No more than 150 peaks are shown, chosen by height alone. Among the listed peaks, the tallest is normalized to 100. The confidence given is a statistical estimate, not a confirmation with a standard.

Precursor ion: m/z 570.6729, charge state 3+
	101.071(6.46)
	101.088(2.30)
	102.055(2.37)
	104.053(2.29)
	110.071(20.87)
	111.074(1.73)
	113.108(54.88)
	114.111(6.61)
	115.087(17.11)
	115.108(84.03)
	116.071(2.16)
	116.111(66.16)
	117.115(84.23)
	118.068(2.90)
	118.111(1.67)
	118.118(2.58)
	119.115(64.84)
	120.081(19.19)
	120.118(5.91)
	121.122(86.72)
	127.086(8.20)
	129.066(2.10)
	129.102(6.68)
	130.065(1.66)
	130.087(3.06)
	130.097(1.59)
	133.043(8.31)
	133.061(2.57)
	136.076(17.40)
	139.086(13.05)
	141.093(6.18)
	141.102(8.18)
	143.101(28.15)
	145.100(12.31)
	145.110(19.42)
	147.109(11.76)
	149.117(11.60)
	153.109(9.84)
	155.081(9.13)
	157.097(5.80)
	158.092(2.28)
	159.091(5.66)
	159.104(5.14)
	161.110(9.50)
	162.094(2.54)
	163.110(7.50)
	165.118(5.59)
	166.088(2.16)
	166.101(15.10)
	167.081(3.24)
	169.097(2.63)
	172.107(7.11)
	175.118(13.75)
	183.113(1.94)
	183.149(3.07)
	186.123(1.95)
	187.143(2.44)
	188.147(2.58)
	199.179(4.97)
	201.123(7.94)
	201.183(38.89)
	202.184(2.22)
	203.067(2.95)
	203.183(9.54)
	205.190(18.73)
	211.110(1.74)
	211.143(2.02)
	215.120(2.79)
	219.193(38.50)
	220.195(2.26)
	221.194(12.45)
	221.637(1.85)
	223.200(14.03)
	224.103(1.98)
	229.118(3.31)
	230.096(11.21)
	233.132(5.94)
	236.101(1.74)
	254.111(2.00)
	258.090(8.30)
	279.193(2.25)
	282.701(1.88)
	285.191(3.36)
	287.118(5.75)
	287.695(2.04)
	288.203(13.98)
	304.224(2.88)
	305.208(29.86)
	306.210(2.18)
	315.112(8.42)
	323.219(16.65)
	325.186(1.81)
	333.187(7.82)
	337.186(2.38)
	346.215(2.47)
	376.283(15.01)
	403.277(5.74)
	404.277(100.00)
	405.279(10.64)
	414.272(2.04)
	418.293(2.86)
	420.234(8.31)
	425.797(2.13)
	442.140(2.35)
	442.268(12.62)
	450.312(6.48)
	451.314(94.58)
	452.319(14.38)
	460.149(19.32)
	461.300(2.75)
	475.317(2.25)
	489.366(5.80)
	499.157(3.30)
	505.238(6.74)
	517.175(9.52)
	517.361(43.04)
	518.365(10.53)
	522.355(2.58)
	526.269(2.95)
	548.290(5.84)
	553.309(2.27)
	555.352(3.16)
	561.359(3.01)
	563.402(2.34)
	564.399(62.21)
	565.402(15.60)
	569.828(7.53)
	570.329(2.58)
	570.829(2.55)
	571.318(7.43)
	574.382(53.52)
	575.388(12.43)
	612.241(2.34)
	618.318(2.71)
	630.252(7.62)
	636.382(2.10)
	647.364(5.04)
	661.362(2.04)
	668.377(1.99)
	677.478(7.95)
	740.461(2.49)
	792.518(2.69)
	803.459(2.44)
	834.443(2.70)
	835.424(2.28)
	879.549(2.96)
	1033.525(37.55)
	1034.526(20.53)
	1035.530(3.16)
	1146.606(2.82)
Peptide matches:
* (itraq8)-VLGPC(cam)SDILK(itraq8) (confidence 99%)
Modified residues: an iTRAQ 8-plex tag on the N-terminus, carbamidomethylation on C5 and an iTRAQ 8-plex tag on K10; Elemental formula: C62[13C]14H132N18[15N]2O21S; Calculated monoisotopic mass: 1709.0007 Da; Error: -2.2 ppm; Share of listed intensity explained: 58%; Cleavages seen: 8 of 9; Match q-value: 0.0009; From protein: cAMP-dependent protein kinase type I-alpha regulatory subunit (A0A6G6C405); Location: 356-365; Neutral mass: 1708.997 Da; Order not shown by the fragments: P4-C5
Peak labels:
- 404.277: b1
- 451.314: y1
- 121.122: reporter ion
- 117.115: reporter ion
- 115.108: reporter ion
- 116.111: reporter ion
- 119.115: reporter ion
- 564.399: y2
- 113.108: reporter ion
- 574.382: b3
- 517.361: b2
- 1033.525: b7
- 305.208: cleaved tag
- 1034.526: b7 M+1
- 460.149: internal-PC(cam)SD
- 565.402: y2 M+1
- 376.283: a1
- 452.319: y1 M+1
- 575.388: b3 M+1
- 405.279: b1 M+1
- 518.365: b2 M+1
- 315.112: internal-GPC(cam)
- 133.043: imm(C(cam))
- 677.478: y3
- 114.111: reporter ion
- 120.118: reporter ion
- 489.366: a2
- 1035.530: b7 M+2
- 879.549: y5
- 1146.606: b8
- 792.518: y4
- 118.118: reporter ion
- 306.210: cleaved tag M+1
- 282.701: y2²⁺
- 118.111: reporter ion

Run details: The sample was digested using trypsin. The instrument was Q Exactive.